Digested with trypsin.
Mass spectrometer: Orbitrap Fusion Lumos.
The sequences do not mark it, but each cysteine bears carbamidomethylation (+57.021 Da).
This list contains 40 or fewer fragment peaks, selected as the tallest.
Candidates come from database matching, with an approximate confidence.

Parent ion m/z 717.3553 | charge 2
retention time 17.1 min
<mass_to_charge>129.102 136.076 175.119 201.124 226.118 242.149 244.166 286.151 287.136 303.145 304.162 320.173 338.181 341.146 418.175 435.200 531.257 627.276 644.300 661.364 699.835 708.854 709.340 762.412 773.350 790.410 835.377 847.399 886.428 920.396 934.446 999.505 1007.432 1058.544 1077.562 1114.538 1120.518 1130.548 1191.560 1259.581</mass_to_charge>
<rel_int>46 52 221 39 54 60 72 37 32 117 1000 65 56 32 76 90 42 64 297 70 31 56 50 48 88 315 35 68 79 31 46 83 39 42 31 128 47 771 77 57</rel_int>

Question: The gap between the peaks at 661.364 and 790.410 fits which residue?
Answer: Between the peaks lies a gap of 129.046, matching glutamate (E), for which the residue mass is 129.043.

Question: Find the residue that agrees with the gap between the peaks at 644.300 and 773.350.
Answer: Observed 129.050, residue mass 129.043, matched to glutamate (E).

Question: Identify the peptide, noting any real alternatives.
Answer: YRDILEPQDER
Estimated confidence: secure, 99%

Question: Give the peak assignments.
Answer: 136.076 immonium Y, 175.119 y1, 226.118 PQ internal, 286.151 y2-H2O, 287.136 y2-NH3, 303.145 b2-NH3, 304.162 y2, 320.173 b2, 341.146 PQD internal, 418.175 b3-NH3, 435.200 b3, 531.257 b4-NH3, 627.276 y5-NH3, 644.300 y5, 661.364 b5, 762.412 a6, 773.350 y6, 790.410 b6, 886.428 y7, 999.505 y8, 1114.538 y9, 1130.548 b9, 1259.581 b10

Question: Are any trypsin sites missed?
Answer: Cleavage did not occur after R2; the total is 1.

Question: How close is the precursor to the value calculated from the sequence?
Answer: With a calculated m/z of 717.3546, the error comes to +1.0 ppm.

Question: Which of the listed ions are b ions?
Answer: b2, b3, b5, b6, b9 and b10.

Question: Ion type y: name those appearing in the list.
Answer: y1, y2, y5, y6, y7, y8 and y9.